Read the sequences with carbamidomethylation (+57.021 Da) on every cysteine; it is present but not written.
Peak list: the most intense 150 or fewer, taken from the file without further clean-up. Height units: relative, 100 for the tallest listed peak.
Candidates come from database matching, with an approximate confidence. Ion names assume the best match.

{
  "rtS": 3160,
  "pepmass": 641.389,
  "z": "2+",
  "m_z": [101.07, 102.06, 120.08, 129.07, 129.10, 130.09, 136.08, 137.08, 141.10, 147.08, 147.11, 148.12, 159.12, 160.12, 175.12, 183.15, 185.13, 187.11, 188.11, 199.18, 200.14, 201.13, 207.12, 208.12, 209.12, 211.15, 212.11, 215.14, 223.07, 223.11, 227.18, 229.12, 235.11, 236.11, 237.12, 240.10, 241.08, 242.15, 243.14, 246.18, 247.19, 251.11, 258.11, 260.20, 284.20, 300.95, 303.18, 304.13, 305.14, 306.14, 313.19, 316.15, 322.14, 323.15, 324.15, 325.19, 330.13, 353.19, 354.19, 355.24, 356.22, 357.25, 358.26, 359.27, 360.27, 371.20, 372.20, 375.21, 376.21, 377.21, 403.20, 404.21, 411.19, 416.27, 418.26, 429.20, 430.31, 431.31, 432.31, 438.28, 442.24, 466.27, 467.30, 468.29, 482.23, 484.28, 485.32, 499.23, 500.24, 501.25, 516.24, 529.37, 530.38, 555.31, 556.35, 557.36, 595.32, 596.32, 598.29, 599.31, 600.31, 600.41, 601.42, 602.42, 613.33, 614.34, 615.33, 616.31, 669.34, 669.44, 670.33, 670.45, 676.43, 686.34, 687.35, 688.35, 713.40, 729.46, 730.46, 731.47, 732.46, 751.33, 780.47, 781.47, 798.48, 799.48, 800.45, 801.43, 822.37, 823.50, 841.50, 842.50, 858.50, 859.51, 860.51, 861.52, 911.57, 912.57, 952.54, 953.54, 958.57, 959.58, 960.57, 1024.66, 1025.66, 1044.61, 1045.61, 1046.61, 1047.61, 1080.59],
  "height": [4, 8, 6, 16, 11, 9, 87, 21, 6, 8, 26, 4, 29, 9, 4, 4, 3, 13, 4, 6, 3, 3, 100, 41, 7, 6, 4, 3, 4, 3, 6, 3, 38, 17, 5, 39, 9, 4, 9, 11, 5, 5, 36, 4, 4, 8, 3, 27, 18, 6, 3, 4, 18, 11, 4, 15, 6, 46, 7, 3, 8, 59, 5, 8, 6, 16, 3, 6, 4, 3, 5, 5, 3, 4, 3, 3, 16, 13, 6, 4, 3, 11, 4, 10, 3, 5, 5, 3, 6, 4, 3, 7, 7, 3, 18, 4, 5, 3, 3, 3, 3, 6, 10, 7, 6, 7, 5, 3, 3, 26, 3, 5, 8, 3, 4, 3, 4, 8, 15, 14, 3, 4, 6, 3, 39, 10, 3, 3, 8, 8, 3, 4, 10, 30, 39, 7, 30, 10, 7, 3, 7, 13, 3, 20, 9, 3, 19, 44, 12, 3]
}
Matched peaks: y1+ +K (147.11), y2+ +L (260.20), y3+ +P (357.25), y4+ +Q (485.32), y5+ +A (556.35), y6+ +L (669.44), y7+ +E (798.48), y8+ +L (911.57), y9+ +L (1024.66), b2+ +EQ (258.11), b3+ +L (371.20), b4+ +L (484.28), b5+ +E (613.33), y1-H2O+ (129.10), y1-NH3+ (130.09), y4-NH3+ (468.29), y7-H2O+ (780.47), b2-H2O+ (240.10), b2-NH3+ (241.08), b3-H2O+ (353.19), b4-H2O+ (466.27), b5-H2O+ (595.32), a1+ (102.06), LAQ internal (313.19), QLL internal (355.24), LLE internal (356.22), ELAQ internal (442.24), imm Q (101.07), y1+ isotope (148.12), b3-H2O+ isotope (354.19), y3+ isotope (358.26), b3+ isotope (372.20), y5+ isotope (557.36), b5-H2O+ isotope (596.32), y6+ isotope (670.45), y7+ isotope (799.48), y8+ isotope (912.57), y9+ isotope (1025.66)
Top hit: EQLLELAQPLK, probability 0.90
PTMs: none; Calculated monoisotopic mass: 1280.7340 Da; Explained intensity: 32%; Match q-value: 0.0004; From protein: Glucose-1-phosphate thymidylyltransferase (rfbA, A0A2R7ZXY9); Location: 264-274; Taxon: Carnobacterium divergens
Likely co-fragmented peptide: AYSVEEAVALVK/2 at m/z 639.86, with b2+ (235.11), y2+ (246.18), b3+ (322.14), y3+ (359.27), y4+ (430.31), y6+ (600.41), y7+ (729.46), y8+ (858.50), y10+ (1044.61)

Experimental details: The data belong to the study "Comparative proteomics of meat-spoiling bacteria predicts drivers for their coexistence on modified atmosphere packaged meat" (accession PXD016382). Conditions of this sample: material: bacterial cells; medium: meat simulation medium; time: exponential growth phase. Proteolysis: trypsin. Tandem mass spectra were obtained on Q Exactive HF-X by means of HCD fragmentation.